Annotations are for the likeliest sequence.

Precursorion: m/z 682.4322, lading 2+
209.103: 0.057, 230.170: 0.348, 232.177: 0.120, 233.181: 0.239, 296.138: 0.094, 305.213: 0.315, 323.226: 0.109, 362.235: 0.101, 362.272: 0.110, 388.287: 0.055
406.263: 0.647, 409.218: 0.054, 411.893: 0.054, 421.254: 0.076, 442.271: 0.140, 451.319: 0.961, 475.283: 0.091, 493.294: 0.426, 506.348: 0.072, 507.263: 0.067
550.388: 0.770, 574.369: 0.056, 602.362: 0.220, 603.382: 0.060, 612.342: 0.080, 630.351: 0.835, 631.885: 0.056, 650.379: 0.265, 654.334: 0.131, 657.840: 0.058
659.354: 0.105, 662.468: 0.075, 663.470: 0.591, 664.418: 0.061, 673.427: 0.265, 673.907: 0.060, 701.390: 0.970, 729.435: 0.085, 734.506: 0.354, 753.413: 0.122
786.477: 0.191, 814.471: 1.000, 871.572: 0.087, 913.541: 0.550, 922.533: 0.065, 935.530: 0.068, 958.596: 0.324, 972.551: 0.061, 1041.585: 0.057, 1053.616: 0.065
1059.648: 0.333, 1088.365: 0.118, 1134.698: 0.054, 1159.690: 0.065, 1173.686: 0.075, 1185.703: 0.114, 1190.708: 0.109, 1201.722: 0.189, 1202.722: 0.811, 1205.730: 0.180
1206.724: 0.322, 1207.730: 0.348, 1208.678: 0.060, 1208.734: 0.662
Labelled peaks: 209.10 is HA internal, 305.21 is intact tag, 406.26 is b1, 409.22 is SHAI internal, 421.25 is HAIV internal, 451.32 is y1, 475.28 is b2-H2O, 493.29 is b2, 550.39 is y2, 602.36 is a3, 612.34 is b3-H2O, 630.35 is b3, 663.47 is y3, 673.43 is precursor-H2O²⁺, 701.39 is b4, 734.51 is y4, 786.48 is a5, 814.47 is b5, 871.57 is y5, 913.54 is b6, 958.60 is y6
Possible peptides:
#1 (+304.21)-TSHAIVK(+304.21) [99%]
Mods: a TMTpro tag on the N-terminus and a TMTpro tag on K7 | Mass error: +1.3 ppm | Intensity explained: 58% | Protein: Neurofilament medium polypeptide (NEFM, P07197) | Residues: 904-910 | Taxon: Homo sapiens | Cleavage: one end was not made by the enzyme | Stretches of unproven order: none

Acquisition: The sample under study is from Homo sapiens. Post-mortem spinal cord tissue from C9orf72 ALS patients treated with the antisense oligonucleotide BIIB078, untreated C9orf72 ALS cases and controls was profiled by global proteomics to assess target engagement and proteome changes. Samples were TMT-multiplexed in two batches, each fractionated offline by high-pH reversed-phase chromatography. The sample: run type: fraction series; material: spinal cord tissue; extract: high-pH reversed-phase peptide fraction; fraction: 05. Digestion enzyme: trypsin. Acquired on Orbitrap Astral with HCD.